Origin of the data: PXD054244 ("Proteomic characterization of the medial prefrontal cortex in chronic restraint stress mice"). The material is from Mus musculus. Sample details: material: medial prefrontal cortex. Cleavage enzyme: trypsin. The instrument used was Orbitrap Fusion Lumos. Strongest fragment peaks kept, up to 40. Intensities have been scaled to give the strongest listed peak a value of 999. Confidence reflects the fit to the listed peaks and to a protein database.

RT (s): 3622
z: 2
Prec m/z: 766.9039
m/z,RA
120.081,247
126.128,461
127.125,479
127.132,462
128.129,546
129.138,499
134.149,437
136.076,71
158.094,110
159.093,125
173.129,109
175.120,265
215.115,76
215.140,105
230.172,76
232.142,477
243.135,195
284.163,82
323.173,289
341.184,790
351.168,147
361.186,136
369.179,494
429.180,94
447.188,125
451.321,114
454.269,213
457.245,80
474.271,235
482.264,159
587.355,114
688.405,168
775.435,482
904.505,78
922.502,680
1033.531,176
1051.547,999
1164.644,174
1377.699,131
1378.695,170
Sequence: Q(-nh3)GSLIEFSTILEGR - 70%; or something else - 30%
Neutral mass: 1531.793 Da
Labelled peaks: y1 (175.120) | y2 (232.142) | y3 (361.186) | y4 (474.271) | y5 (587.355) | y6 (688.405) | y7 (775.435) | y8 (922.502) | y9 (1051.547) | b4 (369.179) | b5 (482.264) | y1-NH3 (158.094) | y2-NH3 (215.115) | y4-NH3 (457.245) | y9-H2O (1033.531) | b4-H2O (351.168) | a4 (341.184) | a5 (454.269) | int. TI (215.140) | int. IE (243.135) | imm F (120.081)